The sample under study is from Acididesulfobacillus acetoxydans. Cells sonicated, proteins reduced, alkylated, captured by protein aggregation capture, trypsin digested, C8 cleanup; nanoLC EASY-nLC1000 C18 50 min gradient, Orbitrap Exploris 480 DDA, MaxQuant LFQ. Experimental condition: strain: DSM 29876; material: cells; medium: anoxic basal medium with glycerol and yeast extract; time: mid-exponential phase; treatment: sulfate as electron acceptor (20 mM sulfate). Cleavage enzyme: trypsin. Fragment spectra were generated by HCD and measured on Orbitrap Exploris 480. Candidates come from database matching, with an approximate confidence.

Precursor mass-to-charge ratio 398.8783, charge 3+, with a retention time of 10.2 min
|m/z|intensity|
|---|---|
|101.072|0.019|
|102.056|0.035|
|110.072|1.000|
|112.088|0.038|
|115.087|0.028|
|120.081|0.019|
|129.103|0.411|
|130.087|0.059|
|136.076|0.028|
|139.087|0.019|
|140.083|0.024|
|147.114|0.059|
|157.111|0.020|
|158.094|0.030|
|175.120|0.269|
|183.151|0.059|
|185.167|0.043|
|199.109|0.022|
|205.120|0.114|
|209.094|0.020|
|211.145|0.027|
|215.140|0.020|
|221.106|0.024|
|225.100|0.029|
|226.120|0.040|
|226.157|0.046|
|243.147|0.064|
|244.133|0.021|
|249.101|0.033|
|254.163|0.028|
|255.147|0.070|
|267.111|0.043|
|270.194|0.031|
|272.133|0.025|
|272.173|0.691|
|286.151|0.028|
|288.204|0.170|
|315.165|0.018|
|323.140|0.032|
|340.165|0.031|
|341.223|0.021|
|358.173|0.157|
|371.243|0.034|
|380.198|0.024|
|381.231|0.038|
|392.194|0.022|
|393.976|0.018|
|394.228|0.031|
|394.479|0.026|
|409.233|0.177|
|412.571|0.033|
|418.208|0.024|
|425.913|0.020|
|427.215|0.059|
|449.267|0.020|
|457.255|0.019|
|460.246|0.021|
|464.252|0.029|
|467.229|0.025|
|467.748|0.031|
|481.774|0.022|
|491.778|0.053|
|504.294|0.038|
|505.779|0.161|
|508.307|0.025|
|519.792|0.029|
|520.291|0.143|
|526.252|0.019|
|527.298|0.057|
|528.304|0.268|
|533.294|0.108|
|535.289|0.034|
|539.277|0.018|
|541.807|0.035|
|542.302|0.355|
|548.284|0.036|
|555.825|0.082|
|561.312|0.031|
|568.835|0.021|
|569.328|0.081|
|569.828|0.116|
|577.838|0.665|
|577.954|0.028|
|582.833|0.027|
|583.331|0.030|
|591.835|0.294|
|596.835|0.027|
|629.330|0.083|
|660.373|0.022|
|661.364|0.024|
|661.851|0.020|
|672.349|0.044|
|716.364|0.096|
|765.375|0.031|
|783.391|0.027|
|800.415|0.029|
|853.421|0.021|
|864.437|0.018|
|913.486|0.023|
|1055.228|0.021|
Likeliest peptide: VLEHSPEDIR (prob. 0.99)
PTMs: none
Formula: C51H83N15O18
Calculated monoisotopic mass: 1193.6041 Da
Error: +7.5 ppm
Bonds covered: 6 of 9
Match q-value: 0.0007
Species: Acididesulfobacillus acetoxydans
What each peak is:
imm H	110.072
y1	175.120
y2	288.204
y6	716.364
y5	629.330
y7++	427.215
a2	185.167
imm R-NH3	112.088
y9++	548.284
imm E	102.056
y2-H2O	270.194
y1-NH3	158.094
internal LEHS	467.229
internal LEH	380.198
y7-H2O++	418.208
y7	853.421
y1-H2O	157.111
y9-H2O++	539.277
y5++	315.165